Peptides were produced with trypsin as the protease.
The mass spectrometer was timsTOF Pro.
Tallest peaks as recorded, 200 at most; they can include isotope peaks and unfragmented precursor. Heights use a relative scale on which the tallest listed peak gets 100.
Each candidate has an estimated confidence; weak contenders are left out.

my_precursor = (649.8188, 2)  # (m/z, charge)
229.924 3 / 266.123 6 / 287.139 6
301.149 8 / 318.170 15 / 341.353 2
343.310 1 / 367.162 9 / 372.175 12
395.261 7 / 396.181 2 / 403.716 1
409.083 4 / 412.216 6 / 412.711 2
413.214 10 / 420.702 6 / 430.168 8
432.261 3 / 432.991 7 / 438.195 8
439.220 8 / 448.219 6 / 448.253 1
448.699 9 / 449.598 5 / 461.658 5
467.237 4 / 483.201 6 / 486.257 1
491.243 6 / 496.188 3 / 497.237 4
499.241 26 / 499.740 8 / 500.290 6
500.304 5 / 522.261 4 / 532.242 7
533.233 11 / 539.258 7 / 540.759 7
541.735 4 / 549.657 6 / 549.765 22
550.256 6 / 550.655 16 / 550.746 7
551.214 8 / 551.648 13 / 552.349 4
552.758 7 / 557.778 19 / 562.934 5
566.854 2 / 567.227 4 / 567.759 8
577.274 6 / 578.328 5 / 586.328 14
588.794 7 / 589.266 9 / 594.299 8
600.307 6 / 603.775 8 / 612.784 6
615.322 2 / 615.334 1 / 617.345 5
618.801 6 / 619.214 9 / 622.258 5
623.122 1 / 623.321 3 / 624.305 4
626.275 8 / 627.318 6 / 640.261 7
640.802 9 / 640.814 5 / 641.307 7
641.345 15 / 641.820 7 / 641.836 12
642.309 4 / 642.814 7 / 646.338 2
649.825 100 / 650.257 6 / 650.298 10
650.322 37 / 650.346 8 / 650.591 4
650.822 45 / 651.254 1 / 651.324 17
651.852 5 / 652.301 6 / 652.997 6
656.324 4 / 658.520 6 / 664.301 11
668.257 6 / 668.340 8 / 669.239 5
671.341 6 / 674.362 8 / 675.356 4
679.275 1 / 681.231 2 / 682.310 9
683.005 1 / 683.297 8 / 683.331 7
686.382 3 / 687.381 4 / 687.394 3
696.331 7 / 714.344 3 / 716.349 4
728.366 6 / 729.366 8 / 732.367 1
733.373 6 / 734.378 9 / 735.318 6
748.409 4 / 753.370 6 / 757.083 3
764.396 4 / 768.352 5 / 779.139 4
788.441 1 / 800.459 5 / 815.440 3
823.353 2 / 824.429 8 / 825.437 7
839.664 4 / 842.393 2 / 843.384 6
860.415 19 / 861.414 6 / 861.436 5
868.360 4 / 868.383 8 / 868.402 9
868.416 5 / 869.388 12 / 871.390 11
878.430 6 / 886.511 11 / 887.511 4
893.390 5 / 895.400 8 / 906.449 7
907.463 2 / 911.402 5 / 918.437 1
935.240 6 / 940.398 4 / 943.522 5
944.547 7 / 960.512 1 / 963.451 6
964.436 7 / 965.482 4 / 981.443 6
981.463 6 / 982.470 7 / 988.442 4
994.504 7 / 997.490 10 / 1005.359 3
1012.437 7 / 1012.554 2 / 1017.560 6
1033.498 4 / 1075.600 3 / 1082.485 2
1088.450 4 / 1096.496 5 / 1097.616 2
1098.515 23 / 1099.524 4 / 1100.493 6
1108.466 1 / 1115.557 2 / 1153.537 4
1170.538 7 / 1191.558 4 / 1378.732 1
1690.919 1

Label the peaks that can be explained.
y3 (318.170) | y5 (617.345) | y6 (732.367) | y7 (860.415) | y8 (997.490) | y8^2 (499.241) | y9 (1098.515) | y9^2 (549.765) | b4 (439.220) | b6 (682.310) | b7 (868.402) | b8 (981.463) | b8^2 (491.243) | y3-17 (301.149) | y5-17 (600.307) | y6-18 (714.344) | y7-18 (842.393) | y7-17 (843.384) | y9-18^2 (540.759) | b5-17 (550.256) | b6-18 (664.301) | b8-18 (963.451) | b8-17 (964.436) | b9-18^2 (539.258) | b10-18^2 (567.759) | parent-18^2 (640.814) | parent^2 (649.825) | internal-QDW (430.168) | internal-HQDW (567.227) | y8^2 isotope (499.740) | parent^2 isotope (650.322) | parent^2 2nd isotope (650.822) | parent^2 3rd isotope (651.324) | y7 isotope (861.414) | b8 isotope (982.470) | y9 isotope (1099.524)

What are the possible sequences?
TVTHQDWLNGK (0.99)

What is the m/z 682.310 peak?
m/z 682.310 represents b6, namely the first 6 residues (TVTHQD), charge 1+.